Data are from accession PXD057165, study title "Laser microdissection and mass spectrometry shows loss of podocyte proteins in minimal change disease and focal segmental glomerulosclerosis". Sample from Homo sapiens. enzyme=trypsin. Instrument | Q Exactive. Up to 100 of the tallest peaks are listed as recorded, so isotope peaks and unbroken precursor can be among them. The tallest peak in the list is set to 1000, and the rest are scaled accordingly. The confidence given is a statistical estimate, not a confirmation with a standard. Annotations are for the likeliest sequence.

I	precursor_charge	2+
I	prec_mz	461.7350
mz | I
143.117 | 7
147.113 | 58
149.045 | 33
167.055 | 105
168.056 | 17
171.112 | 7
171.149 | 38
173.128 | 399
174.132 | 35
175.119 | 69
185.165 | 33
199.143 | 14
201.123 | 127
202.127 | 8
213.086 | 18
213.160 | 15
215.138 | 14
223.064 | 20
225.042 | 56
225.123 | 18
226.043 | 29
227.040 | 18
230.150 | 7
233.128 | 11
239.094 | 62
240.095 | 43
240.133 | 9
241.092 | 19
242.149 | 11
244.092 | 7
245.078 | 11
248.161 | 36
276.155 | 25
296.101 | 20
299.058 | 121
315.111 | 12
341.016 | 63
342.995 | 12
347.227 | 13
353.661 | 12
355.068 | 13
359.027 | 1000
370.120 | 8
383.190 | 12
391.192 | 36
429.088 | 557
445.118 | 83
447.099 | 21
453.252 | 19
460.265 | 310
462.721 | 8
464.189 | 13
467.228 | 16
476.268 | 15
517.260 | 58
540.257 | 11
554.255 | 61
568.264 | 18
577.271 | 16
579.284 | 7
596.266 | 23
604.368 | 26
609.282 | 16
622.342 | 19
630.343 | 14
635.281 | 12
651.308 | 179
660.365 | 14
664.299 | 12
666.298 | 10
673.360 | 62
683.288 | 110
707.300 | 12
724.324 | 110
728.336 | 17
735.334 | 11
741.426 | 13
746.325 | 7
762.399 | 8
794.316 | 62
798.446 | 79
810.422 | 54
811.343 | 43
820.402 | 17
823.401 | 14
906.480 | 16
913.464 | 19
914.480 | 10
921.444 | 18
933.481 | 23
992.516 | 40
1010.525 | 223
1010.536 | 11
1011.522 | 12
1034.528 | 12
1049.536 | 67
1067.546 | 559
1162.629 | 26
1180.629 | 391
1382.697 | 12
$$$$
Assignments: 171.15 is a2+ | 175.12 is y1+ | 199.14 is b2+ | 353.66 is y5-H2O++ | 467.23 is y3+ | 596.27 is y4+ | 707.30 is y5-NH3+ | 724.32 is y5+
Sequence: VVQEYER - 90%
Formula: C40H63N11O14 | Monoisotopic mass: 921.4556 Da | Explained intensity: 5% | Bonds covered: 4 of 6 | Precursor neutral mass: 921.455 Da